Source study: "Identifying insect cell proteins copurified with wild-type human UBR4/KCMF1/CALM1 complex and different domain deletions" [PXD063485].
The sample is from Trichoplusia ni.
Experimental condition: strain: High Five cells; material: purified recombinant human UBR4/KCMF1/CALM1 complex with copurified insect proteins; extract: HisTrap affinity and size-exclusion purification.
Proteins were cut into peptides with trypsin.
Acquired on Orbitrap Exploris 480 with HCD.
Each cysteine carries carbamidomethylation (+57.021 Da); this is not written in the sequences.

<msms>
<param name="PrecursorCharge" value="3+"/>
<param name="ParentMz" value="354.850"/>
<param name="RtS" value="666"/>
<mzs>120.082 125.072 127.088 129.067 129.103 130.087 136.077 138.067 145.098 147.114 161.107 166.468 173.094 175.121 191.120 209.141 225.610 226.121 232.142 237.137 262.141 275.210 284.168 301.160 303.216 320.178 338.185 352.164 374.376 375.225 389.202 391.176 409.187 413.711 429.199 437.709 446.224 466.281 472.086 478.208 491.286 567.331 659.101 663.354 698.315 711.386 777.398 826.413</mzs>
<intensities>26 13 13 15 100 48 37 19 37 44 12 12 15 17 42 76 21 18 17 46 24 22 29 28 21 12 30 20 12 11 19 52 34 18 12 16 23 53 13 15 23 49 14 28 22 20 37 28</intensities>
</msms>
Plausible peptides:
1) HVN(deam)GSTYRK - 99%
Modifications: deamidation on N3 | Chemical formula: C45H71N15O15 | Theoretical neutral mass: 1061.5254 Da | Intensity explained: 53% | Bond coverage: 7 of 8 | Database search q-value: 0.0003 | Species: Trichoplusia ni | Precursor neutral mass: 1061.528 Da
Explained peaks:
y1-H2O+ 129.103
y1-NH3+ 130.087
Imm-Y 136.077
y1+ 147.114
a2+ 209.141
b2+ 237.137
y4++ 284.168
y2+ 303.216
b3+ 352.164
b4-H2O+ 391.176
b4+ 409.187
y7++ 413.711
y3+ 466.281
b5-H2O+ 478.208
y4+ 567.331
y6+ 711.386
y7+ 826.413